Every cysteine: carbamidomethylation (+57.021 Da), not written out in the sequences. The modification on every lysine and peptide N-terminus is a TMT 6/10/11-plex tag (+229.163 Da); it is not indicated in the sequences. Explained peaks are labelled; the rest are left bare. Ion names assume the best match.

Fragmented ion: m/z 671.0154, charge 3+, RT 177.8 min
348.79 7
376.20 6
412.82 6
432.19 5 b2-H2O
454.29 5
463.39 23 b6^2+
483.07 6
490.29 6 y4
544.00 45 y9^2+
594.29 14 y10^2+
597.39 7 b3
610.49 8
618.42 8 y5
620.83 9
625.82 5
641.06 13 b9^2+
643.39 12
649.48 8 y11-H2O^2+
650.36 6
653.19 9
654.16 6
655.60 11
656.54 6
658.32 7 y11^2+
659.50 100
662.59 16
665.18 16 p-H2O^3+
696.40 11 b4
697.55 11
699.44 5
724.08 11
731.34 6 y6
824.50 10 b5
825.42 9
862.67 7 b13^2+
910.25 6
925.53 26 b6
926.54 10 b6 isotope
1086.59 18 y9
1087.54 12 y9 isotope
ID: GYFVQTPEELQDSLR
Reliability: 99%
PTMs: only the fixed ones
Monoisotopic mass: 2010.0261 Da
Precursor mass error: -0.9 ppm
Neutral mass: 2010.024 Da
Stretches of unproven order: G1-F3, P7-E9, D12-S13, L14-R15

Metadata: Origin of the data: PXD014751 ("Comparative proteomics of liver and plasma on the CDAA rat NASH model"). Species sampled: Rattus norvegicus. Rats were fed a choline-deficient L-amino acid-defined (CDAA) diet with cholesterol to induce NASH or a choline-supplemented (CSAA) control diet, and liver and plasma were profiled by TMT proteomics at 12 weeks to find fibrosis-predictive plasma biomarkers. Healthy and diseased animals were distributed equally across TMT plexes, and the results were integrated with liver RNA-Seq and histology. Enzyme used for proteolysis: trypsin. The instrument in this experiment was Orbitrap Fusion Lumos; ions were fragmented by CID. Fragment tolerance: 0.5 m/z.